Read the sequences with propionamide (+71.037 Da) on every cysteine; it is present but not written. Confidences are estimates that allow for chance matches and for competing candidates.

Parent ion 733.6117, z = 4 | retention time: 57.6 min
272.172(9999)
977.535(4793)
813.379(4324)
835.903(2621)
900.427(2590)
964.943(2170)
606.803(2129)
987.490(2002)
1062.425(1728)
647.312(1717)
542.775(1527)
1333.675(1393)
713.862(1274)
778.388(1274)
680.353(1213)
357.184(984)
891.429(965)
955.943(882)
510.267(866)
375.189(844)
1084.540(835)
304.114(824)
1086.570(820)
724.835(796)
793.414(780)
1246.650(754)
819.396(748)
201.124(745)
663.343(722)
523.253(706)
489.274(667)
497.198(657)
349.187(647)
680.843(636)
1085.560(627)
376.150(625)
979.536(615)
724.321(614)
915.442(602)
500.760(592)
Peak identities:
- y2, 272.172
- y5, 647.312
- y7, 819.396
- y9, 987.490
- y10, 1084.540
- y10²⁺, 542.775
- b9, 793.414
- b14, 1246.650
- b15, 1333.675
- b21-H2O²⁺, 915.442
- internal-PYD, 376.150
- internal-PGPAEA, 523.253
Best match: AAKPGPAEAPSPTASPSGDASPPATAPYDPR, probability 90%
Modifications: none | Monoisotopic mass: 2930.4046 Da | Precursor mass error: +4.5 ppm | Cleavages seen: 8 of 30 | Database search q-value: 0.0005 | Source protein: Zinc finger CCCH domain-containing protein 4 (ZC3H4, Q9UPT8) | Protein positions: 1094-1124 | Taxon: Homo sapiens | Precursor neutral mass: 2930.418 Da | Order not fixed by the main ion series: A1-A9, P10-A14, P16-S21, P23-A24, T25-A26, P27-D29, P30-R31

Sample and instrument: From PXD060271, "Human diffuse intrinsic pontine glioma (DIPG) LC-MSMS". The sample was prepared from Homo sapiens. enzyme=trypsin. Data were collected with HCD fragmentation on Q Exactive HF.